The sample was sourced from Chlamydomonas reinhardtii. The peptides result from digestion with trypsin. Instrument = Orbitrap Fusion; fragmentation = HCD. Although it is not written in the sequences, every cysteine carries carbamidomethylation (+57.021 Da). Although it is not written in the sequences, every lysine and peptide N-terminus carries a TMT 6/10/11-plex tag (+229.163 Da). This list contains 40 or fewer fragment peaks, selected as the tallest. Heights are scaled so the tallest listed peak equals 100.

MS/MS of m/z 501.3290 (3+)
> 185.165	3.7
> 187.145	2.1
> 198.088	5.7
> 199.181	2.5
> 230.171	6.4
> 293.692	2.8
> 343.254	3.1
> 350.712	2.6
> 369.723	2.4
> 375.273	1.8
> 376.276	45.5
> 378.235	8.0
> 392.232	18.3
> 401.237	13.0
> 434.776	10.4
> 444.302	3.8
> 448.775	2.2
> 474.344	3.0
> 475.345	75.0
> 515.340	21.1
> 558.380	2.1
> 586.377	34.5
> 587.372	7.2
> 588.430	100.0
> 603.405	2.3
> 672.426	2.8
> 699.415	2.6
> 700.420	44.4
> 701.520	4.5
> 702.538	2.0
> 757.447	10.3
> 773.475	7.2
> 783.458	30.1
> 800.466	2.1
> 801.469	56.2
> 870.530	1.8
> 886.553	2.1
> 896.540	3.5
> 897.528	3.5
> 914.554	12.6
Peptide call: LTAANTIIVK (0.99)
Calculated mass: 1500.9645 Da
Error: +0.4 ppm
Explained intensity: 81%
Termini: one end was not made by the enzyme
Order not fixed by the main ion series: none
Fragment ions: y1 = 376.276; y2 = 475.345; y3 = 588.430; y4 = 701.520; b1 = 343.254; b2 = 444.302; b3 = 515.340; b4 = 586.377; b5 = 700.420; b6 = 801.469; b7 = 914.554; b6-H2O = 783.458; b7-H2O = 896.540; b7-NH3 = 897.528; a4 = 558.380; a5 = 672.426; a6 = 773.475; a7 = 886.553; whole tag = 230.171